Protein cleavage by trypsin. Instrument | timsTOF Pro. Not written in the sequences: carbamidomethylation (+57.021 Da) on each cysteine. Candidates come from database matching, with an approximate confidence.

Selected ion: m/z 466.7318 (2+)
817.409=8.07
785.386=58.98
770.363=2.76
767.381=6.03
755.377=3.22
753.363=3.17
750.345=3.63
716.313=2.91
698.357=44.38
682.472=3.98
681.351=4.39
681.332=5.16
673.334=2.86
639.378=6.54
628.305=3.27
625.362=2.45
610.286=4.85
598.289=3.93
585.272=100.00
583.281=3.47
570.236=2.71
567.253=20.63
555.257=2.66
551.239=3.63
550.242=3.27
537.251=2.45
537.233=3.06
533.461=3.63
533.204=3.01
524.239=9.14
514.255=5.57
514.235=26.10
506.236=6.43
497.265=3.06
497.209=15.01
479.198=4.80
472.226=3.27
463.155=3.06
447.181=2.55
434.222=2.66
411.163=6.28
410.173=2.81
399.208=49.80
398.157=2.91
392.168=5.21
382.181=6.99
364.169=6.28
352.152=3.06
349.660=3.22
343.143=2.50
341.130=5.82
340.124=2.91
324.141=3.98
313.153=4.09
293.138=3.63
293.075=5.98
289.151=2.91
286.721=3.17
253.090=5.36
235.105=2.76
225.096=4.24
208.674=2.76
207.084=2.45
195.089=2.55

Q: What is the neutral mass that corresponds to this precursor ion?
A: Taking the proton mass 1.00728 off the m/z and then multiplying by 2 gives 931.449 Da.

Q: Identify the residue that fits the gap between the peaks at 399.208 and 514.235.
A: The residue matching the gap of 115.027 is aspartate (D), residue mass 115.027.

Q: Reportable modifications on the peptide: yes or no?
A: The answer is no.

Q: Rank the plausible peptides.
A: FSIADHSR (prob. 0.98)

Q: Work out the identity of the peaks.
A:
- internal HS, 225.096
- b2, 235.105
- internal DH, 253.090
- y5++, 293.138
- internal DHS, 340.124
- y3-NH3, 382.181
- y3, 399.208
- internal ADHS, 411.163
- y4-NH3, 497.209
- y4, 514.235
- y5, 585.272
- y6-NH3, 681.332
- y6, 698.357
- y7-H2O, 767.381
- y7, 785.386

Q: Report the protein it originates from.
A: WD repeat domain 1 (WDR1, A0A674DNH4, Salmo trutta), residues 183 to 190.